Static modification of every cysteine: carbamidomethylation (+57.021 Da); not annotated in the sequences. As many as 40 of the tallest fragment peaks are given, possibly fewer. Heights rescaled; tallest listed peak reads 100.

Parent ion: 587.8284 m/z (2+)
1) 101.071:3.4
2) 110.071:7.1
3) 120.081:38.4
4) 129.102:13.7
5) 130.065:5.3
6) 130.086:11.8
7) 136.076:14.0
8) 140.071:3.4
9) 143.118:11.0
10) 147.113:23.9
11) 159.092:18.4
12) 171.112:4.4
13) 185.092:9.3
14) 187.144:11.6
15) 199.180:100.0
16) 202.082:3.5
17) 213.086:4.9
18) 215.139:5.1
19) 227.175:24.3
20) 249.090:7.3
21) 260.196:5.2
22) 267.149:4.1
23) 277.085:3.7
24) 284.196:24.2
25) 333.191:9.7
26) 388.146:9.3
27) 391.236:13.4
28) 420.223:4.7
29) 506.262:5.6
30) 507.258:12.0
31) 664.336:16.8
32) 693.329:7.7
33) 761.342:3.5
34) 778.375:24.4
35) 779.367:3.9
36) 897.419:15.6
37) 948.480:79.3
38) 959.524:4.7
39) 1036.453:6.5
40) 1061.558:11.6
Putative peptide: LLGLNSADMLK - 0.99
PTMs: none
Elemental formula: C51H91N13O16S
Monoisotopic mass: 1173.6427 Da
Error: -0.4 ppm
Bonds covered: 9 of 10
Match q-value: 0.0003
Observed mass: 1173.642 Da
Residues the ladder does not order: S6-A7
Identified fragments:
129.102 → y1-H2O
130.086 → y1-NH3
143.118 → int LG-CO
147.113 → y1
171.112 → int LG
199.180 → a2
202.082 → int NS
227.175 → b2
260.196 → y2
284.196 → b3
388.146 → int NSAD
391.236 → y3
506.262 → y4
664.336 → y6
761.342 → y7-NH3
778.375 → y7
948.480 → y9
1061.558 → y10

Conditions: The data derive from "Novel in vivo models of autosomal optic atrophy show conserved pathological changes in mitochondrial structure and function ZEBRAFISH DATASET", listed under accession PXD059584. Origin (species): Danio rerio. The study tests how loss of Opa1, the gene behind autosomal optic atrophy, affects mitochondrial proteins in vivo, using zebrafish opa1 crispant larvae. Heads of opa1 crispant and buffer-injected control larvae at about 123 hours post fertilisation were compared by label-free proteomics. Proteins were proteolysed with trypsin. Instrument | Q Exactive. Where isotope peaks gave a fragment's charge, it was converted to its singly charged m/z.